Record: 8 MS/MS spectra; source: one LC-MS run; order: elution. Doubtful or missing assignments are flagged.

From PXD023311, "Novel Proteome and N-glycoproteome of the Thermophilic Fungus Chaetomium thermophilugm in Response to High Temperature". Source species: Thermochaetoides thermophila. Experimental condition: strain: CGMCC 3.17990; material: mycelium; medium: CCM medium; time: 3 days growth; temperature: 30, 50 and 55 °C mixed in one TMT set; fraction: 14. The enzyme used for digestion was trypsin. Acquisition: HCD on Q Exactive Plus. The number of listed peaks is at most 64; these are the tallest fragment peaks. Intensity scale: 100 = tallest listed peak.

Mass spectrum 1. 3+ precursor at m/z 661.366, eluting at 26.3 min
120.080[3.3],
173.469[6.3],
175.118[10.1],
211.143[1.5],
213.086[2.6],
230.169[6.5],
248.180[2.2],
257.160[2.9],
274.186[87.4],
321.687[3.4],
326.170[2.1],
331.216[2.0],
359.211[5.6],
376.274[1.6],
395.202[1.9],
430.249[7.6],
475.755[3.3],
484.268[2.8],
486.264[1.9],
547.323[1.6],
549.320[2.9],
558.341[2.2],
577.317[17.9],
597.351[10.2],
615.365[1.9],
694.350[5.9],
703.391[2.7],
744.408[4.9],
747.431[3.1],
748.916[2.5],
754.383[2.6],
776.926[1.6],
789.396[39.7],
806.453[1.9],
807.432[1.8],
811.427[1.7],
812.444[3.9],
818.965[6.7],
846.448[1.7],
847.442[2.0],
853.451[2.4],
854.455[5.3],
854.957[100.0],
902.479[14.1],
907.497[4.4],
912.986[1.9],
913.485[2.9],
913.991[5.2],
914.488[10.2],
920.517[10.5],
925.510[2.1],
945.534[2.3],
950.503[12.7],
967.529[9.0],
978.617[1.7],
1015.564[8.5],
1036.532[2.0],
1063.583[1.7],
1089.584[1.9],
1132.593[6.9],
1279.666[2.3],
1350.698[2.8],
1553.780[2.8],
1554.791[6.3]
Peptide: (tmt)-SLQGEFSGPTSITASLR selected as M+2
How sure: 0.70
Other possibilities: none found
Peaks accounted for:
120.08  imm(F)
175.12  y1
230.17  whole tag
547.32  y5
558.34  b3
597.35  b4-H2O
615.37  b4
744.41  b5
747.43  y7
945.53  y9
1089.58  y11
1132.59  b9

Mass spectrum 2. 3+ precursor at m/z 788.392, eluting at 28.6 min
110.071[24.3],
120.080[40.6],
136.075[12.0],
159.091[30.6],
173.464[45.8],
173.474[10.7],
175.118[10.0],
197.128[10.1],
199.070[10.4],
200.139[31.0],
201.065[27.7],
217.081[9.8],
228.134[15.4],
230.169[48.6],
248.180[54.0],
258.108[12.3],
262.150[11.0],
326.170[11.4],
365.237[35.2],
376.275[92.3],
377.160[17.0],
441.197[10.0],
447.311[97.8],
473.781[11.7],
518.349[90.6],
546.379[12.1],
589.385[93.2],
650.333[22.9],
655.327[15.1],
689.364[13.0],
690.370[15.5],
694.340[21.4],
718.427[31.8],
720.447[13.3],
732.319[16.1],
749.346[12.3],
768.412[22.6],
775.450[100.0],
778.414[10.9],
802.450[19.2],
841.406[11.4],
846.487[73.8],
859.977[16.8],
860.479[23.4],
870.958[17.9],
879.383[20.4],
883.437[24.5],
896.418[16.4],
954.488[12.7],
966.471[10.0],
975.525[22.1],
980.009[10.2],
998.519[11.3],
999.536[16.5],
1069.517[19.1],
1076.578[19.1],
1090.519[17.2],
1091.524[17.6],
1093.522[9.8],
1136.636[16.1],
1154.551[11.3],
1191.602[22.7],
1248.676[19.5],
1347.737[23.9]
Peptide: (tmt)-W(diox)WDYFLDTEAGEAAAK(tmt)
How sure: 0.45
Other possibilities: (tmt)-WW(diox)DYFLDTEAGEAAAK(tmt) - 0.45
The site of the modification is ambiguous.
Protein: Fatty acid hydroxylase domain-containing protein (CTHT_0032630, G0S586)
Peaks accounted for under the best match:
120.08  imm(F)
136.08  imm(Y)
159.09  imm(W)
199.07  internal-DT-H2O
217.08  internal-DT
230.17  whole tag
258.11  internal-EAG
376.28  y1
447.31  y2
518.35  y3
589.39  y4
718.43  y5
749.35  b3
775.45  y6
846.49  y7
975.53  y8
1076.58  y9
1154.55  b6-H2O
1191.60  y10

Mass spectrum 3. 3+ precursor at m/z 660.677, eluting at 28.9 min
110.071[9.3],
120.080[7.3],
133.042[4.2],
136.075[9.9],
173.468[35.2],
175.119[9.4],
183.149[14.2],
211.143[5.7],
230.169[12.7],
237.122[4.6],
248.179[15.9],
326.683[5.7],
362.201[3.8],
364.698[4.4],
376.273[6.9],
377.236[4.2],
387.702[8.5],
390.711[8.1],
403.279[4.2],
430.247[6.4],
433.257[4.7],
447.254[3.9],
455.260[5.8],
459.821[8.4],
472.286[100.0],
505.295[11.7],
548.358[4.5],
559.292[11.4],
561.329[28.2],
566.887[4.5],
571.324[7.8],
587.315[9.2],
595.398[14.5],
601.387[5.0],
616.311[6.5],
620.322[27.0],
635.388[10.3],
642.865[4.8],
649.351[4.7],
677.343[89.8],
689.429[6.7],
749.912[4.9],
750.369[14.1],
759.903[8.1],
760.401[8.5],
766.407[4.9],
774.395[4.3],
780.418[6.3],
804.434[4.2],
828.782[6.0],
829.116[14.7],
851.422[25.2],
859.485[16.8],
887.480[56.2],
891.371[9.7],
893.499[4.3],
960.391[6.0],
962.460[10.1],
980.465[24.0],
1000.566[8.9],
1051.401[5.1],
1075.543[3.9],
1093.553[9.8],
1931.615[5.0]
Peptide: (tmt)-FQN(deam)GPLLETYDPSIR
How sure: 0.99
Other possibilities: none found
Formula: C87[13C]4H139N20[15N]O28
Protein: Long-chain fatty acid CoA ligase-like protein (CTHT_0008560, G0S032)
Order not fixed by the main ion series: P12-I14
Peaks accounted for:
120.08  imm(F)
136.08  imm(Y)
175.12  y1
183.15  internal-PL-CO
211.14  internal-PL
230.17  whole tag
377.24  b1
455.26  y4-NH3
472.29  y4
505.30  b2
587.32  y5
620.32  b3
649.35  a4
677.34  b4
750.37  y6
774.40  b5
851.42  y7
859.49  a6
887.48  b6
962.46  y8-H2O
980.47  y8
1000.57  b7
1075.54  y9-H2O
1093.55  y9

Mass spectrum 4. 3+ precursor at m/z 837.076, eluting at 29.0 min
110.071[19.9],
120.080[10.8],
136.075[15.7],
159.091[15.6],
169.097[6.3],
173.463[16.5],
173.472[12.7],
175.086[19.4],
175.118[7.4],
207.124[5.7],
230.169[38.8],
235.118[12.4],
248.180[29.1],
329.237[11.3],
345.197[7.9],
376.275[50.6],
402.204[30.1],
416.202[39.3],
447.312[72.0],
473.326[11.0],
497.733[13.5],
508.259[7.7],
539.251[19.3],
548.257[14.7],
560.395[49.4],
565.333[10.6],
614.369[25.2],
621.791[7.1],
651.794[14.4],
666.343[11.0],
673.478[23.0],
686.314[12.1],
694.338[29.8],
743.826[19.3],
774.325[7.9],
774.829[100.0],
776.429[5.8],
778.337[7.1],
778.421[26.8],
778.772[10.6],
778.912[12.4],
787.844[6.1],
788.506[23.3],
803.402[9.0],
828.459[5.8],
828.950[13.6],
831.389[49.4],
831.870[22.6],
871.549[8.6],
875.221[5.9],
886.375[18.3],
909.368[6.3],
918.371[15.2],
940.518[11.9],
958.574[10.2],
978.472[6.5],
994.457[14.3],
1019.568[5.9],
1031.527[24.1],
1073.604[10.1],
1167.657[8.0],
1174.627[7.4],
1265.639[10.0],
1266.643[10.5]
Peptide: (tmt)-DYWHYTFEDSM(ox)DLIAK(tmt) selected as M+1
How sure: 0.99
Other possibilities: none found
Formula: C110[13C]8H168N22[15N]2O34S
Protein: Citrate synthase (CTHT_0008530, G0S029)
Order not fixed by the main ion series: S10-M11
Peaks accounted for:
110.07  imm(H)
120.08  imm(F)
136.08  imm(Y)
159.09  imm(W)
230.17  whole tag
345.20  b1
376.28  y1
416.20  b4++
447.31  y2
497.73  b5++
508.26  b2
539.25  b6-H2O++
548.26  b6++
560.40  y3
621.79  b7++
666.34  a3
673.48  y4
686.31  b8++
694.34  b3
743.83  b9++
778.34  b10-H2O++
788.51  y5
803.40  a4
831.39  b4
909.37  b12-H2O++
918.37  b12++
958.57  y7-CH4SO
994.46  b5
1073.60  y8-CH4SO
1266.64  y9

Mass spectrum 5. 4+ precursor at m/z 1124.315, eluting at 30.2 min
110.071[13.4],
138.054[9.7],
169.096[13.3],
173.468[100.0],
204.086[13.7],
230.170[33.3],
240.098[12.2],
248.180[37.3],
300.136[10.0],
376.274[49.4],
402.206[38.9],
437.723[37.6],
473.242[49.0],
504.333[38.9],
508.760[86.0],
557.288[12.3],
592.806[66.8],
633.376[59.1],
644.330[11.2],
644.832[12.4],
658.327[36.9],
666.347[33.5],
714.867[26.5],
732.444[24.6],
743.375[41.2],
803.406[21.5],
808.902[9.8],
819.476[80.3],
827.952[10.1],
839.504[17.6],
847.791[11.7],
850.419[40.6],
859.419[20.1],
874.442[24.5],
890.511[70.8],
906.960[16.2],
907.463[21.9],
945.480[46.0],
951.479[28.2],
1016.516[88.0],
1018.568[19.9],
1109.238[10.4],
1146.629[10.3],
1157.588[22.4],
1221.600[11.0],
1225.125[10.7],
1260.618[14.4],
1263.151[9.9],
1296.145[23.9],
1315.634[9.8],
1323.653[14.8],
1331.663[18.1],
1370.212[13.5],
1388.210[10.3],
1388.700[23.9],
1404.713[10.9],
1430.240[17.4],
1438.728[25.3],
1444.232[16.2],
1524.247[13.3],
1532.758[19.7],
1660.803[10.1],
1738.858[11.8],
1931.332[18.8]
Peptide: (tmt)-C(cam)YLHAAAPAMLGMTLAAANRPITNFSDEEQQASVEQK(tmt) selected as M+2
How sure: 0.99
Other possibilities: none found
Formula: C188[13C]8H313N51[15N]2O61S3
Protein: Probable aspartate--tRNA ligase, cytoplasmic (CTHT_0014660, G0S1S7)
Order not fixed by the main ion series: C1-L3, A18-R20, P21-N24, F25-D27
Peaks accounted for:
110.07  imm(H)
169.10  internal-AP
230.17  whole tag
300.14  internal-PAM
376.27  y1
402.21  b4++
437.72  b5++
473.24  b6++
504.33  y2
508.76  b7++
557.29  b8++
592.81  b9++
633.38  y3
658.33  b10++
666.35  b3
714.87  b11++
732.44  y4
743.38  b12++
803.41  b4
808.90  b13++
819.48  y5
850.42  b14-H2O++
859.42  b14++
874.44  b5
890.51  y6
906.96  b15-H2O++
907.46  b15-H2O++ 13C
945.48  b6
951.48  b16++
1016.52  b7
1018.57  y7
1146.63  y8
1157.59  b20++
1260.62  y20++
1296.15  y21++
1315.63  b10
1331.66  y22++
1370.21  b24++
1388.21  y23++
1388.70  y23++ 13C
1404.71  y10
1438.73  y24++
1524.25  y26-NH3++
1532.76  y26++
1738.86  y30++

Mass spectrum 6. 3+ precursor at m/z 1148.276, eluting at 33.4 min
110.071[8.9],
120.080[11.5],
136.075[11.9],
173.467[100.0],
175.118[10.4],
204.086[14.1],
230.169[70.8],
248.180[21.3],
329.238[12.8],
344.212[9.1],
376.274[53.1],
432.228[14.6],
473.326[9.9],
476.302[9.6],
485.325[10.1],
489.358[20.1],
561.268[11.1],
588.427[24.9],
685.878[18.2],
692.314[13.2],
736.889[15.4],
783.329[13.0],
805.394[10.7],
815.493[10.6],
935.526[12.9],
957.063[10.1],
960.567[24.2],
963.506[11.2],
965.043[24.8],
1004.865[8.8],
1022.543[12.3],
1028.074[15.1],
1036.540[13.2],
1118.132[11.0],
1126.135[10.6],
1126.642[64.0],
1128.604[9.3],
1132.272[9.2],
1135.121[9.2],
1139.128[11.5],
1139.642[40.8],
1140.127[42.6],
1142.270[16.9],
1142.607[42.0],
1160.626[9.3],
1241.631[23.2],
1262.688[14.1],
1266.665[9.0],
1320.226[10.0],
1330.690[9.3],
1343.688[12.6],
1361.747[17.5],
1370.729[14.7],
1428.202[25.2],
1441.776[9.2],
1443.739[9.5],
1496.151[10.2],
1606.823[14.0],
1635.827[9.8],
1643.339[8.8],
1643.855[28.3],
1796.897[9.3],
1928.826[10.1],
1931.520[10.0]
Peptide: (tmt)-SDEMINGIINRPALGNFPPTDWADVLK(tmt) selected as M+1
How sure: 0.75
Other possibilities: (tmt)-SDEMINGIINRPALGN(deam)FPPTDWADVLK(tmt) - 0.10
Either deamidation, or the instrument picked a heavier isotope.
Protein: 4-aminobutyrate aminotransferase (CTHT_0025770, G0S677)
Peaks accounted for under the best match:
120.08  imm(F)
230.17  whole tag
376.27  y1
432.23  b2
489.36  y2
561.27  b3
588.43  y3
685.88  y10++
692.31  b4
736.89  b11++
805.39  b5
960.57  y6
1036.54  b17++
1142.27  prec-NH3+++
1142.61  prec-NH3+++ 13C
1241.63  b21++

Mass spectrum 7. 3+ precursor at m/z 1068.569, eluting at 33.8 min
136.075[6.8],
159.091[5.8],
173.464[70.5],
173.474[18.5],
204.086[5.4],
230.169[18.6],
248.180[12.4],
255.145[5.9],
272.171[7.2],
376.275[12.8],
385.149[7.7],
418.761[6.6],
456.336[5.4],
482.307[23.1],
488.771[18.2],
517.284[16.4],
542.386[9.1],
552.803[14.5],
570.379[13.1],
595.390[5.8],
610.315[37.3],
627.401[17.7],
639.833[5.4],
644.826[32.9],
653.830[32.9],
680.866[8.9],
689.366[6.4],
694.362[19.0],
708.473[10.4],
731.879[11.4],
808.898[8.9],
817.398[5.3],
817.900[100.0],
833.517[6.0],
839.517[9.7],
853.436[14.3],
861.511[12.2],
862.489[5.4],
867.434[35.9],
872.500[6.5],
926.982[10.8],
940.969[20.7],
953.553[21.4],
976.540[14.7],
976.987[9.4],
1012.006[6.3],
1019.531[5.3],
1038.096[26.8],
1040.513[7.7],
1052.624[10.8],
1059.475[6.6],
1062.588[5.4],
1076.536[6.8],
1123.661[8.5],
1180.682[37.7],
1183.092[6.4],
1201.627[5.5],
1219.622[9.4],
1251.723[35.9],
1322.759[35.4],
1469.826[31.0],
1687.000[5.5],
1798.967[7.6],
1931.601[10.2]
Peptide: (tmt)-LGGIGPHDGADSVGGDVFAAGAVNMLLPLPR selected as M+1
How sure: 0.99
Other possibilities: none found
Formula: C139[13C]4H229N38[15N]O42S
Protein: Putative mitochondrial outer membrane beta-barrel protein (CTHT_0046540, G0S9N6)
Order not fixed by the main ion series: L1-I4, P6-H7, V13-G14, G15-D16, P28-L29, P30-R31
Peaks accounted for:
230.17  whole tag
255.15  y2-NH3
272.17  y2
482.31  y4
488.77  b8++
517.28  b9++
542.39  a4
552.80  b10++
570.38  b4
595.39  y5
610.32  b11++
627.40  b5
644.83  b12-H2O++
653.83  b12++
694.36  b13-H2O++
708.47  y6
731.88  b14++
808.90  b16-H2O++
817.90  b16++
833.52  a7
839.52  y7
861.51  b7
867.43  b17++
940.97  b18++
953.55  y8
976.54  b8
1012.01  b20++
1040.51  b21++
1052.62  y9
1123.66  y10
1180.68  y11
1219.62  b11
1251.72  y12
1322.76  y13
1469.83  y14

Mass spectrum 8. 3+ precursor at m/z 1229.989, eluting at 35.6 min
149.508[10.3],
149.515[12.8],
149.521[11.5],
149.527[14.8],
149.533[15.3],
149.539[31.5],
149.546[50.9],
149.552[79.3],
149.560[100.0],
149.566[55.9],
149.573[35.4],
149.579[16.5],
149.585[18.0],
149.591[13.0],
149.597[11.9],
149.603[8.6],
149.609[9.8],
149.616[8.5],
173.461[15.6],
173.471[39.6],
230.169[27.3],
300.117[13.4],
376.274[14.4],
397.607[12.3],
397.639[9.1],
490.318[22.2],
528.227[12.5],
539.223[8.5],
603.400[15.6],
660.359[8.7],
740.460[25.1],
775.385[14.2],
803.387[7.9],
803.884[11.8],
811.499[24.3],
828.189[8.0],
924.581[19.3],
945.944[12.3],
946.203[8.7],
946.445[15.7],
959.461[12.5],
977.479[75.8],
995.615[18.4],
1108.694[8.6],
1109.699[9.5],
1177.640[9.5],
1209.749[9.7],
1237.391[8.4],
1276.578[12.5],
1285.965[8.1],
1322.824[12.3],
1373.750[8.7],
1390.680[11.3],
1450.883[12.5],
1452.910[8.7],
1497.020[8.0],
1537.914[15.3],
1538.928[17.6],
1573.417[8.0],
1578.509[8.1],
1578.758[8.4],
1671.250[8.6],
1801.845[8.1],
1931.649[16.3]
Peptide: (tmt)-ALMDDTTPSDLDTTTTQISGALTLALAHINK(tmt) selected as M+1
How sure: 0.98
Other possibilities: none found
Formula: C153[13C]8H270N38[15N]2O55S
Protein: General transcription and DNA repair factor IIH subunit TFB4 (CTHT_0004460, G0RXV8)
Order not fixed by the main ion series: A1-D4, P8-D10, L11-I18, G20-A21
Peaks accounted for:
230.17  whole tag
300.12  internal-PSD
376.27  y1
490.32  y2
528.23  internal-PSDLD
603.40  y3
660.36  b4
740.46  y4
775.39  b5
811.50  y5
924.58  y6
959.46  b7-H2O
977.48  b7
995.62  y7
1108.69  y8
1109.70  y8 13C
1209.75  y9
1276.58  b10
1322.82  y10
1450.88  y12
1537.91  y13
1538.93  y13 13C